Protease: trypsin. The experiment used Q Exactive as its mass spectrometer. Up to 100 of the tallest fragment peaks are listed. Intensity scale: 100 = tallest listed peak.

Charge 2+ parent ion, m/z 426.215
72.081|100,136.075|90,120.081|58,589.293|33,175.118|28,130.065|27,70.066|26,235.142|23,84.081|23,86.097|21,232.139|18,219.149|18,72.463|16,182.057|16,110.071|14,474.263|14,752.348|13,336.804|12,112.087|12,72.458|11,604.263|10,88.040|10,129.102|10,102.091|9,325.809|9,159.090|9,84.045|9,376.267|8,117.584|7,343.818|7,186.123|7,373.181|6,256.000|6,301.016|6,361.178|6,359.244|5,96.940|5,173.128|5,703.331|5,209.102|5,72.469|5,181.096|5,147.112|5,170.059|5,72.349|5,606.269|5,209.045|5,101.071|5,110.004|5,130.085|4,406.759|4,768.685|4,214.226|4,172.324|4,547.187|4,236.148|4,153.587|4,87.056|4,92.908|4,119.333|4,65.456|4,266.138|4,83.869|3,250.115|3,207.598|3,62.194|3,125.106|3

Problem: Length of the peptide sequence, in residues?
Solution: Length: 7 residues.

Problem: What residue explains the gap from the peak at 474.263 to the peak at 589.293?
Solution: The gap amounts to 115.030; the matching residue is aspartate (D) at residue mass 115.027.

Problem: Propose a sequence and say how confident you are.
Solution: VYDLEGR
Match confidence: 99%
Other contenders: nothing close

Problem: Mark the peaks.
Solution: 72.081: immonium V, 84.045: immonium E-H2O, 86.097: immonium L/I, 88.040: immonium D, 112.087: immonium R-NH3, 136.075: immonium Y, 175.118: y1, 232.139: y2, 235.142: a2, 361.178: y3, 474.263: y4, 589.293: y5, 752.348: y6

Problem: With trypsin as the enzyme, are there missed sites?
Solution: It has none.

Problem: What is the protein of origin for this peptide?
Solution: Acetylornithine aminotransferase (argD, A0A0K2G7C3), residues 33 to 39.

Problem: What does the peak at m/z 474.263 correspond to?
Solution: The annotation at m/z 474.263 is y4, which stands for the last 4 residues (LEGR), charge 1+.

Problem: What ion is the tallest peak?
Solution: The signal at m/z 72.081 is annotated immonium V: the immonium ion of valine.